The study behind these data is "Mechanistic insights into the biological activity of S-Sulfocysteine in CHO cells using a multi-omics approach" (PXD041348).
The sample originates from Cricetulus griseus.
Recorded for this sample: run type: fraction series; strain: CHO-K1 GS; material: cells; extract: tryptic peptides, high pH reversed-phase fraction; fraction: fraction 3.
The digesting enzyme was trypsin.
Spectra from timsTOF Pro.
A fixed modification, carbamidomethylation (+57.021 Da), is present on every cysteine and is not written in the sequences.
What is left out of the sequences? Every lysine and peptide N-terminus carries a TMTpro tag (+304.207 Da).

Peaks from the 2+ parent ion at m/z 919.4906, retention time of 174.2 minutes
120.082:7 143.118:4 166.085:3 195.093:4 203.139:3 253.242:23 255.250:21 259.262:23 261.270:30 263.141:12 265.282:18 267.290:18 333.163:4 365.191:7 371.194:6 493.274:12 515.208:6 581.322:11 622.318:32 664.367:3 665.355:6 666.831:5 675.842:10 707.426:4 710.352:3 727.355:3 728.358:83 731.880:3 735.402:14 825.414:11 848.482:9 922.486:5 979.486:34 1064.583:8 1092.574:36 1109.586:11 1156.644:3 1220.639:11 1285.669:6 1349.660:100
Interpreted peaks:
- 166.085: y1
- 263.141: y2
- 581.322: b2
- 728.358: b3
- 825.414: b4
- 979.486: b6
- 1092.574: b7
- 1220.639: b8
- 1349.660: b9
- 710.352: b3-H2O
- 1285.669: b9-CH4SO
- 371.194: LQE internal
- 493.274: PPGLQ internal
- 622.318: PPGLQE internal
- 120.082: Imm-F
Best hit: EFM(ox)PPGLQELIPF
P(correct): 0.99
Matched intensity: 60%
Backbone bonds with an ion: 9 of 12
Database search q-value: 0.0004
Protein match: Serine--tRNA ligase, cytoplasmic (SARS1, P26636)
Protein's organism: Cricetulus griseus
Specificity: one end was not made by the enzyme